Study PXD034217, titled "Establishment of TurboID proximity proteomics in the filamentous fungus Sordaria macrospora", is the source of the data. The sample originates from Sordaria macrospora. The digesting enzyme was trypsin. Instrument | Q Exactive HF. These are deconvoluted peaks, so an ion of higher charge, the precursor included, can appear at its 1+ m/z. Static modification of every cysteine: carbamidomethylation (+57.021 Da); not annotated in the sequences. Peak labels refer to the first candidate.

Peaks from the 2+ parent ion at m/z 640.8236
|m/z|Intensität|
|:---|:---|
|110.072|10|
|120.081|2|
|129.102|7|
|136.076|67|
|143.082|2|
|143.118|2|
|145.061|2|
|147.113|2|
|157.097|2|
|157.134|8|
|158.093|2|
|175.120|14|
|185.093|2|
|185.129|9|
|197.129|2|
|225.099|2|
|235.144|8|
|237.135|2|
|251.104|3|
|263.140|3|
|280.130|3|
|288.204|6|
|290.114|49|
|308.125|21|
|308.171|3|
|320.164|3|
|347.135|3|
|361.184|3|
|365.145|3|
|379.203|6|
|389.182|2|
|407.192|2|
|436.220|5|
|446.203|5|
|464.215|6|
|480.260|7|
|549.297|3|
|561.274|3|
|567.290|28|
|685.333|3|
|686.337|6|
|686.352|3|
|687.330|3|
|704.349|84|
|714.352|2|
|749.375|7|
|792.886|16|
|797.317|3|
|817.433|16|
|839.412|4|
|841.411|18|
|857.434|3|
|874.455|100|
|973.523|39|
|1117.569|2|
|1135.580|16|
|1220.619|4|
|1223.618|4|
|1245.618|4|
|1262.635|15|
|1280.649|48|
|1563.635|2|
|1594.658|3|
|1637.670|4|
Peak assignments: 175.120 [y(1)], 480.260 [y(4)], 567.290 [y(5)], 704.349 [y(6)], 817.433 [y(7)], 874.455 [y(8)], 973.523 [y(9)], 1223.618 [y(11)], 145.061 [b(2)], 308.125 [b(3)], 407.192 [b(4)], 464.215 [b(5)], 714.352 [b(7)], 158.093 [y(1)-17], 686.337 [y(6)-18], 857.434 [y(8)-17], 290.114 [b(3)-18], 389.182 [b(4)-18], 446.203 [b(5)-18], 280.130 [a(3)], 436.220 [a(5)], 1280.649 [precursor], 129.102 [internal VG-28], 157.097 [internal VG], 225.099 [internal HS], 235.144 [internal YV-28], 251.104 [internal SY], 263.140 [internal YV], 308.171 [internal GIH], 320.164 [internal YVG], 110.072 [immonium H], 120.081 [immonium F], 136.076 [immonium Y]
Best candidate: GSYVGIHSTGFR
Est. probability: 0.99
Mods: none
Intensity explained: 77%
Species: Sordaria macrospora
Neutral mass: 1279.633 Da
Residues the ladder does not order: T9-F11